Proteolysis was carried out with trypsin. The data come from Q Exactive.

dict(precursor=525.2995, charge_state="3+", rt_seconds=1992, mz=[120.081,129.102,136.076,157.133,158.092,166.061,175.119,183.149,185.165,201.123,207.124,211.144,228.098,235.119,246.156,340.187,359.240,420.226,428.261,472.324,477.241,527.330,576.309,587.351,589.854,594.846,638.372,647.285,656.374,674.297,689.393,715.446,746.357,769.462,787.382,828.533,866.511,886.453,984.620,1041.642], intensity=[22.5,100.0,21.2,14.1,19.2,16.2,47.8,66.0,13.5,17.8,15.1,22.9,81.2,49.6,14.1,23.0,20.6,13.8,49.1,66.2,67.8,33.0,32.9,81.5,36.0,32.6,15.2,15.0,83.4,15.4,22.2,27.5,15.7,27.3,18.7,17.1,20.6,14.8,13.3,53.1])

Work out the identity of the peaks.
- y(1), 175.119
- y(2), 246.156
- y(3), 359.240
- y(4), 472.324
- y(5), 587.351
- y(6), 715.446
- y(7), 828.533
- y(9), 984.620
- y(10), 1041.642
- y(11)++, 589.854
- b(2), 228.098
- b(7), 647.285
- b(8), 746.357
- y(1)-NH3, 158.092

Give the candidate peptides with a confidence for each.
(+42.01)-ANAPHGGVLKDLIAR
Probability correct: 85%
Lower-ranked matches: (+42.01)-ANAPHGGVLKDLLAR (10%)
The sequence fits with Ile and with Leu.

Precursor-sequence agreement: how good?
The calculated m/z equals 525.2985; accordingly, the error equals +1.9 ppm.